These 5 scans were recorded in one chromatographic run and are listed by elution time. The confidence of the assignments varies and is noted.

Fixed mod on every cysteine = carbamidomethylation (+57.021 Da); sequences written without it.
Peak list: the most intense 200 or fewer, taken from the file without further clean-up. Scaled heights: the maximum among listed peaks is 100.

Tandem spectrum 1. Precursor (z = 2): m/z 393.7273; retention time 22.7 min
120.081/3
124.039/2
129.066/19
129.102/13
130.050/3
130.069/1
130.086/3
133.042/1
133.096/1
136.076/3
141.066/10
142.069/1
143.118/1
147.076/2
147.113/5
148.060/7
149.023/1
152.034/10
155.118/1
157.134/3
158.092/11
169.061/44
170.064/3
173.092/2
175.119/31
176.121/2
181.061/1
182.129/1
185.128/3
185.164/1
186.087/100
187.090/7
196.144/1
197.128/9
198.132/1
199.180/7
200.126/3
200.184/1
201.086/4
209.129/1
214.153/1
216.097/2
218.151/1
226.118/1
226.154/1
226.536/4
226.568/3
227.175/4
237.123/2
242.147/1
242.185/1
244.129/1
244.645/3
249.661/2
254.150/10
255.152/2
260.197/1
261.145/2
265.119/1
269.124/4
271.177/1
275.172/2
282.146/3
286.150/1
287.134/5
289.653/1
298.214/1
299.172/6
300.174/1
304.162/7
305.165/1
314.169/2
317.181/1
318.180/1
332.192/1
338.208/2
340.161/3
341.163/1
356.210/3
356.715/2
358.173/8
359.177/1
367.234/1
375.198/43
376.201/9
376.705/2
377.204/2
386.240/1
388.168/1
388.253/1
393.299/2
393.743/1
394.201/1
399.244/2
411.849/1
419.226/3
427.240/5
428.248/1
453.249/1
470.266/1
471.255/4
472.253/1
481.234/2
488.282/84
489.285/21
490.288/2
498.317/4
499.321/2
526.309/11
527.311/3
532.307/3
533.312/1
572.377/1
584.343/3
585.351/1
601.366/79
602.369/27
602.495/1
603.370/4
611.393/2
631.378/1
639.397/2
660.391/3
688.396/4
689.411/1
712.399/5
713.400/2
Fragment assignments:
| m/z | ion |
|---|---|
| 186.087 | b2 |
| 488.282 | y4 |
| 601.366 | y5 |
| 169.061 | b2-NH3 |
| 375.198 | y3 |
| 175.119 | y1 |
| 602.369 | y5 iso1 |
| 489.285 | y4 iso1 |
| 158.092 | a2 |
| 376.201 | y3 iso1 |
| 358.173 | y3-NH3 |
| 304.162 | y2 |
| 187.090 | b2 iso1 |
| 199.180 | int. IL-CO |
| 299.172 | b3 |
| 287.134 | y2-NH3 |
| 712.399 | y6-NH3 |
| 471.255 | y4-NH3 |
| 227.175 | int. IL |
| 201.086 | int. AE |
| 603.370 | y5 iso2 |
| 244.645 | y4^2 |
| 356.210 | y6-H2O^2 |
| 282.146 | b3-NH3 |
| 185.128 | int. LA |
| 170.064 | b2-NH3 iso1 |
| 584.343 | y5-NH3 |
| 157.134 | int. LA-CO |
| 490.288 | y4 iso2 |
| 377.204 | y3 iso2 |
| 176.121 | y1 iso1 |
| 314.169 | int. LAE |
| 713.400 | y6-NH3 iso1 |
| 173.092 | int. AE-CO |
| 356.715 | y6-H2O^2 iso1 |
| 298.214 | int. ILA |
| 585.351 | y5-NH3 iso1 |
| 271.177 | a3 |
| 300.174 | b3 iso1 |
| 359.177 | y3-NH3 iso1 |
| 286.150 | y2-H2O |
| 305.165 | y2 iso1 |
| 200.184 | int. IL-CO iso1 |
Suggested sequence: GQILAER
Estimated probability: 80%
Next best: none

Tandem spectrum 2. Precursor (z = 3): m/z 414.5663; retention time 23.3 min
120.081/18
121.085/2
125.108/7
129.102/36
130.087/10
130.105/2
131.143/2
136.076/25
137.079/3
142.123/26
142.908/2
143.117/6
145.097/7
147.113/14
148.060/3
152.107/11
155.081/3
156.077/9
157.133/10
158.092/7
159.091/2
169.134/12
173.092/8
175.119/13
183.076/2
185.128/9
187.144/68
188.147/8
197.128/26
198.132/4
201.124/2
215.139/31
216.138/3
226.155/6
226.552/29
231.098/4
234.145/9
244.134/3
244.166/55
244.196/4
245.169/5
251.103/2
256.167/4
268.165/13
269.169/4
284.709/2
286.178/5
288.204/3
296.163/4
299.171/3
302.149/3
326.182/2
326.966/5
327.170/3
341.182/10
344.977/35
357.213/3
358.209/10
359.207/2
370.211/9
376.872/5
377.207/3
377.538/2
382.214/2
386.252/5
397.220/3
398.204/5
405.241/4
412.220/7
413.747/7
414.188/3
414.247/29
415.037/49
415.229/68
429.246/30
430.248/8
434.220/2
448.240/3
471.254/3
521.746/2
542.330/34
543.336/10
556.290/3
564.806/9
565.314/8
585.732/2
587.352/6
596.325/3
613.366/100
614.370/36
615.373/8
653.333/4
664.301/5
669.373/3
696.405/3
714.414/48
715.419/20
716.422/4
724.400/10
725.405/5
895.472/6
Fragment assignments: none made
Suggested sequence: no confident match
A peptide near this m/z would explain some peaks: LTAIANPK/2 at m/z 414.25, with y1 147.113, b2 215.139, y2 244.166, b3 286.178, y3 358.209, y4 429.246, y5 542.330, y6 613.366, y7 714.414

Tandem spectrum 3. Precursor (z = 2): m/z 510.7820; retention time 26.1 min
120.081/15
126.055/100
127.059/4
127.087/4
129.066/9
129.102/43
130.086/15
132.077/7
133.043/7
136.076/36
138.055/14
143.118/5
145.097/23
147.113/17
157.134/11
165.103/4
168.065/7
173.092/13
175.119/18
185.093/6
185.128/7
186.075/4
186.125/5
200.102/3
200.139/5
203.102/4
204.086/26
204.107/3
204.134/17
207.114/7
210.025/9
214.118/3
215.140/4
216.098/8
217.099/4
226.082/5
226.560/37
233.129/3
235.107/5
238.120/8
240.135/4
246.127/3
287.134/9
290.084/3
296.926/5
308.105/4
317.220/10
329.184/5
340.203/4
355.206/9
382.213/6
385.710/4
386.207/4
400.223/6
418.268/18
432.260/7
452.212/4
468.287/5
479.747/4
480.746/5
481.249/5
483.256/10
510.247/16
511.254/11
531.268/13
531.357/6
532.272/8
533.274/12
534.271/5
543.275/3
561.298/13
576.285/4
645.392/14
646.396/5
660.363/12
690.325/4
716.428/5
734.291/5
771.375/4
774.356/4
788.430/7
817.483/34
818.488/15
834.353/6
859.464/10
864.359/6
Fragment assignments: none made
Suggested sequence: none found

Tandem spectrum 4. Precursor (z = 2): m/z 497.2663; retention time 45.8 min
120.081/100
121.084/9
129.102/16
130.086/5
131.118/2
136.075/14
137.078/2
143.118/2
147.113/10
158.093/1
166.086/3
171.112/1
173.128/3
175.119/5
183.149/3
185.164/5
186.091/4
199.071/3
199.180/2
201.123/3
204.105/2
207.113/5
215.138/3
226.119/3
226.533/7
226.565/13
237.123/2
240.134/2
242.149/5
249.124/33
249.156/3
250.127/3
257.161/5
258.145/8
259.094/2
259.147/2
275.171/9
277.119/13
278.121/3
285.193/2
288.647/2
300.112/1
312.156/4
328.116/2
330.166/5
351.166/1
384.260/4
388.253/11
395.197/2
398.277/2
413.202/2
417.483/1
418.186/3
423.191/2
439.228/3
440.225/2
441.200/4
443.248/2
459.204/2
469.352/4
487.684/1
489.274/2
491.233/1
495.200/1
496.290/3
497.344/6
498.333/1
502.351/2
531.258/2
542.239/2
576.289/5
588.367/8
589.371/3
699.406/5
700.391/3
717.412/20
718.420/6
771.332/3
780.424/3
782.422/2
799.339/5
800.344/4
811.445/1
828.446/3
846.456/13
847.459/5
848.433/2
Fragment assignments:
| m/z | ion |
|---|---|
| 120.081 | imm(F) |
| 249.124 | a2 |
| 717.412 | y6 |
| 129.102 | y1-H2O |
| 846.456 | y7 |
| 277.119 | b2 |
| 388.253 | y3 |
| 147.113 | y1 |
| 121.084 | imm(F) iso1 |
| 275.171 | y2 |
| 258.145 | y2-NH3 |
| 588.367 | y5 |
| 718.420 | y6 iso1 |
| 330.166 | int. ESI |
| 847.459 | y7 iso1 |
| 130.086 | y1-NH3 |
| 257.161 | y2-H2O |
| 242.149 | int. LQ |
| 699.406 | y6-H2O |
| 312.156 | int. ESI-H2O |
| 173.128 | int. SI-CO |
| 250.127 | a2 iso1 |
| 278.121 | b2 iso1 |
| 589.371 | y5 iso1 |
| 201.123 | int. SI |
| 700.391 | y6-NH3 |
| 828.446 | y7-H2O |
| 459.204 | int. EESI |
| 443.248 | int. ESIL |
| 259.147 | y2-NH3 iso1 |
| 259.094 | int. EE |
Suggested sequence: FEESILQK
Estimated probability: 95%
Next best: none
Chemical formula: C45H72N10O15
Calculated mass: 992.5179 Da
Explained intensity: 66%

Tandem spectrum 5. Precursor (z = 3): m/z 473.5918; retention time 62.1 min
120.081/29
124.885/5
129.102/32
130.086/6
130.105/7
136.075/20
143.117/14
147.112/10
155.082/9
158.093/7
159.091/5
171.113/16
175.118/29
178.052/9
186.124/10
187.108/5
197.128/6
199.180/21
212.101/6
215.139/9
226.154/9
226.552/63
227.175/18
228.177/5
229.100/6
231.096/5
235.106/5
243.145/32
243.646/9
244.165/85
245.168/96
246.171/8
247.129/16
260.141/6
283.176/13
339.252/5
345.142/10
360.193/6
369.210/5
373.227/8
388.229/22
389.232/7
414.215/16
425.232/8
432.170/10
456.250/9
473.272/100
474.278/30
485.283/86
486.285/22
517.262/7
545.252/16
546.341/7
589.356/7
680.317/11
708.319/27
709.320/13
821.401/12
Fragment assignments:
| m/z | ion |
|---|---|
| 485.283 | y5 |
| 243.145 | y5^2 |
| 175.118 | y1 |
| 708.319 | b5 |
| 388.229 | y4 |
| 486.285 | y5 iso1 |
| 136.075 | imm(Y) |
| 545.252 | b4 |
| 414.215 | b3 |
| 709.320 | b5 iso1 |
| 821.401 | b6 |
| 680.317 | a5 |
| 432.170 | int. YHM |
| 243.646 | y5^2 iso1 |
| 158.093 | y1-NH3 |
| 389.232 | y4 iso1 |
| 517.262 | a4 |
| 212.101 | int. PGG |
Suggested sequence: IYHMYIIPGGVR
Estimated probability: 98%
Next best: none
Chemical formula: C67H103N17O15S
Calculated mass: 1417.7540 Da
Explained intensity: 33%

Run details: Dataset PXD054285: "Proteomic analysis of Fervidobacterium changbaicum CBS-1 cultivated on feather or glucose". Organism(s): Fervidobacterium changbaicum. Bead-beating protein extraction, short SDS-PAGE migration, single band excision, cysteine alkylation, trypsin digestion; Exploris 480 data-dependent acquisition, label-free spectral counting. The sample: strain: CBS-1; genome: CP026721. The proteins were cleaved with trypsin. Instrument: Orbitrap Exploris 480.